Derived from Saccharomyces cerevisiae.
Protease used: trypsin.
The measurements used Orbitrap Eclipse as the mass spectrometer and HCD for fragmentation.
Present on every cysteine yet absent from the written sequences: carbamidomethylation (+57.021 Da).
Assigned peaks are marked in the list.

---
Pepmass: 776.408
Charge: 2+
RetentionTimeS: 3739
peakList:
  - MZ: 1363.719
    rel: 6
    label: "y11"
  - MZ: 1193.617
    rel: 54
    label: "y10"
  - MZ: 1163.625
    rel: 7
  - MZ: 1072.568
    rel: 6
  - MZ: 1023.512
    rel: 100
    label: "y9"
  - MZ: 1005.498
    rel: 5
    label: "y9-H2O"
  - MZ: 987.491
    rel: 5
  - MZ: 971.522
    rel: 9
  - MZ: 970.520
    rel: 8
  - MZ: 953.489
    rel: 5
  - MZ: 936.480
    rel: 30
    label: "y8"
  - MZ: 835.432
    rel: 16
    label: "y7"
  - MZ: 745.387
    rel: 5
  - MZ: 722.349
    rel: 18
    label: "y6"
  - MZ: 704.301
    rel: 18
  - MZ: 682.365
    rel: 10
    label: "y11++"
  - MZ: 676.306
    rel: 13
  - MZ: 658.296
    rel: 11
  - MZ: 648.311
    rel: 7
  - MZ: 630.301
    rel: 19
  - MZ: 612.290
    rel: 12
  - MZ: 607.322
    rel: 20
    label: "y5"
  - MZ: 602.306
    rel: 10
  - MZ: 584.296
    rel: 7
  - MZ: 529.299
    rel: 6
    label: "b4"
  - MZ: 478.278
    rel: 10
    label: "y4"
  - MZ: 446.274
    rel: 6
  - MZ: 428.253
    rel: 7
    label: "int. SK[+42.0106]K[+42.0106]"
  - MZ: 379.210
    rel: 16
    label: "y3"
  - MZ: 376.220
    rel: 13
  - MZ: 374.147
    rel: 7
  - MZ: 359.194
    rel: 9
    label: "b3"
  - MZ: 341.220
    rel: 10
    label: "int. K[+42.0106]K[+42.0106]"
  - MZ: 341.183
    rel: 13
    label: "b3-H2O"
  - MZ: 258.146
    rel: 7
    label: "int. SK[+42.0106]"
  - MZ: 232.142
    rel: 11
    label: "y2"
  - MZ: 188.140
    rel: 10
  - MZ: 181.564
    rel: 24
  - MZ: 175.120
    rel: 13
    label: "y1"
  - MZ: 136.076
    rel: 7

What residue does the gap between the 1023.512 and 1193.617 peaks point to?
Gap of 170.105 observed, consistent with residue mass 170.106 for lysine (K) with acetylation.

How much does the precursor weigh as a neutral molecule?
The m/z less the proton mass (1.00728), all multiplied by 2, is 1550.801 Da.

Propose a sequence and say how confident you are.
TSK[+42.0106]K[+42.0106]STLDEVFGR
Estimated probability: 90%
Alternatives: none close

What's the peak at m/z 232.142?
Ion y2 is the peak at m/z 232.142: the last 2 residues (GR), charge 1+.

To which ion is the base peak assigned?
It is y9 at m/z 1023.512: the last 9 residues (STLDEVFGR), charge 1+.